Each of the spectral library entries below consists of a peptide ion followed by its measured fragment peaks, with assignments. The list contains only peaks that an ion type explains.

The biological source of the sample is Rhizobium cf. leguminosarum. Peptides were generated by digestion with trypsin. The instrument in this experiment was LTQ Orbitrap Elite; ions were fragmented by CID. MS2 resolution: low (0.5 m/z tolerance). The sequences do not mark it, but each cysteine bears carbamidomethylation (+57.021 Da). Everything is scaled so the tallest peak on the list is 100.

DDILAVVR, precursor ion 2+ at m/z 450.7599
[174.91, 5] (y1)
[230.86, 8] (b2)
[274.00, 25] (y2)
[315.94, 11] (a3)
[335.59, 13] (y6++)
[344.00, 78] (b3)
[373.09, 30] (y3)
[439.03, 4] (b4-H2O)
[444.17, 89] (y4)
[445.00, 3] (y4 iso1)
[457.10, 15] (b4)
[510.14, 5] (b5-H2O)
[528.12, 27] (b5)
[529.08, 3] (b5 iso1)
[557.28, 100] (y5)
[558.29, 6] (y5 iso1)
[627.23, 13] (b6)
[670.37, 27] (y6)
[726.26, 8] (b7)
Reliability: 99%